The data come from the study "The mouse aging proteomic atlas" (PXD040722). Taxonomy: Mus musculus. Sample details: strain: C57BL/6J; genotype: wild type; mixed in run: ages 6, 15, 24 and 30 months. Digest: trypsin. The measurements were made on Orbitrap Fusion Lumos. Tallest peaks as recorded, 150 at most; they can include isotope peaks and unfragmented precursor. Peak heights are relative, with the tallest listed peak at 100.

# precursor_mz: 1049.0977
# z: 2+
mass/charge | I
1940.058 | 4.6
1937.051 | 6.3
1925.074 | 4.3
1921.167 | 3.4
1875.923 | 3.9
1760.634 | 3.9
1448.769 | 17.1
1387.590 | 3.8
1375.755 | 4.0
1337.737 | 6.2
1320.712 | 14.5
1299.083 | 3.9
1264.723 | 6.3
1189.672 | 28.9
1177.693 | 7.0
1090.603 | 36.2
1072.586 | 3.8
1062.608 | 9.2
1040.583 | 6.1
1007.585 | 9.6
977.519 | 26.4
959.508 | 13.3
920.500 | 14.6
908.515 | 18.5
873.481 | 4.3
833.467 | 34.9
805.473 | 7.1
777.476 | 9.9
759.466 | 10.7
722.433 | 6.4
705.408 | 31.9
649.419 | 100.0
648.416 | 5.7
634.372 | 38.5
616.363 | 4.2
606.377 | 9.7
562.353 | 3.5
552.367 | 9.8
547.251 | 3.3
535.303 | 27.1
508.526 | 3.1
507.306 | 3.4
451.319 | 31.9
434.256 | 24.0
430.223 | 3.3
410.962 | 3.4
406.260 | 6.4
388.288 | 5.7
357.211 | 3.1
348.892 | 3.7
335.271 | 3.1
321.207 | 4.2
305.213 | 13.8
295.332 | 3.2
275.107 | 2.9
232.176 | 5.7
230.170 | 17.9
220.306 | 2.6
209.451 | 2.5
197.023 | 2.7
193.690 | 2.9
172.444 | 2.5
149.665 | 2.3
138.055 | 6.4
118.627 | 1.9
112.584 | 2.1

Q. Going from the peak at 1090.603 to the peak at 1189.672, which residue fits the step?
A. The spacing comes out at 99.069. That corresponds to valine (V), residue mass 99.068.

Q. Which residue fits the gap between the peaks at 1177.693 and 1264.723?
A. The gap is 87.030, which matches serine (S), residue mass 87.032.

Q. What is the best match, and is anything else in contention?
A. (+304.21)-ETVAQSGLVMQPTK(+304.21)
Conf.: 99%

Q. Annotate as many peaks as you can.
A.
| m/z | ion |
|---|---|
| 305.213 | tag ion |
| 357.211 | internal SGLV |
| 406.260 | a1 |
| 434.256 | b1 |
| 451.319 | y1 |
| 507.306 | a2 |
| 535.303 | b2 |
| 552.367 | y2 |
| 606.377 | a3 |
| 616.363 | b3-H2O |
| 634.372 | b3 |
| 649.419 | y3 |
| 705.408 | b4 |
| 759.466 | y4-H2O |
| 777.476 | y4 |
| 805.473 | a5 |
| 833.467 | b5 |
| 908.515 | y5 |
| 920.500 | b6 |
| 959.508 | b7-H2O |
| 977.519 | b7 |
| 1007.585 | y6 |
| 1040.583 | prec-NH3 2+ |
| 1062.608 | a8 |
| 1072.586 | b8-H2O |
| 1090.603 | b8 |
| 1177.693 | y8 |
| 1189.672 | b9 |
| 1264.723 | y9 |
| 1320.712 | b10 |
| 1375.755 | y10-NH3 |
| 1448.769 | b11 |